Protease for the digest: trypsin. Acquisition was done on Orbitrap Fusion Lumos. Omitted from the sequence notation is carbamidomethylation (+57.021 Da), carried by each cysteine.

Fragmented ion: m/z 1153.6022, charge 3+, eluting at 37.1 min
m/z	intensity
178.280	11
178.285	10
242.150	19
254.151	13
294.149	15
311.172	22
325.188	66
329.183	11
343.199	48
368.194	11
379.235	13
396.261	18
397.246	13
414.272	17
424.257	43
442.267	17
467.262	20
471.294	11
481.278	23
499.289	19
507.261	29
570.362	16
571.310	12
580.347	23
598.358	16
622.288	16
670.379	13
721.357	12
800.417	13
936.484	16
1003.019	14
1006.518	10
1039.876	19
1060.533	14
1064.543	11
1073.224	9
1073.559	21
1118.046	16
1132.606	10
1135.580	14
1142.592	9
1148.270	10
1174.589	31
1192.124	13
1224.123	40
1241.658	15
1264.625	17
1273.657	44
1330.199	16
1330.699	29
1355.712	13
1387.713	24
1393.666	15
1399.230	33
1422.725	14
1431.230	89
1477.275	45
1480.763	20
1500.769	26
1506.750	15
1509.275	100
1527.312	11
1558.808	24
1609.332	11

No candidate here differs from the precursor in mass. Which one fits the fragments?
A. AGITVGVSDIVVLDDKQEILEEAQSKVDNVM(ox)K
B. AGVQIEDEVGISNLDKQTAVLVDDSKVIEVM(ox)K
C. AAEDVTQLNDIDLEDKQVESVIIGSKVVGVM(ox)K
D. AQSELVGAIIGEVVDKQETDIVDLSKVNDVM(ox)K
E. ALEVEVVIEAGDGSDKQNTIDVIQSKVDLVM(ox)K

The answer is AGITVGVSDIVVLDDKQEILEEAQSKVDNVM(ox)K, option A. Looking at matched b and y ions, we get 29 for A, 2 for B, 1 for C, 5 for D and 3 for E.

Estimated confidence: confident, 99%
Interpreted peaks: b3 at 242.150, y2 at 294.149, b4-18 at 325.188, b4 at 343.199, a5 at 414.272, b5-18 at 424.257, b5 at 442.267, a6 at 471.294, b6-18 at 481.278, b6 at 499.289, y4 at 507.261, a7 at 570.362, b7-18 at 580.347, b7 at 598.358, y5 at 622.288, y6 at 721.357, b9 at 800.417, y8 at 936.484, y17^2 at 1003.019, y18^2 at 1060.533, y9 at 1064.543, y29^3 at 1073.224, y29^3 iso1 at 1073.559, y19^2 at 1118.046, y10 at 1135.580, y20-64^2 at 1142.592, y20^2 at 1174.589, y21-64^2 at 1192.124, y21^2 at 1224.123, y22-64^2 at 1241.658, y11 at 1264.625, y22^2 at 1273.657, y23^2 at 1330.199, y23^2 iso1 at 1330.699, y24-64^2 at 1355.712, y24^2 at 1387.713, y12 at 1393.666, y25-64^2 at 1399.230, y25-17^2 at 1422.725, y25^2 at 1431.230, y27-64^2 at 1477.275, y26^2 at 1480.763, y27-17^2 at 1500.769, y13 at 1506.750, y27^2 at 1509.275, y28^2 at 1558.808, y29^2 at 1609.332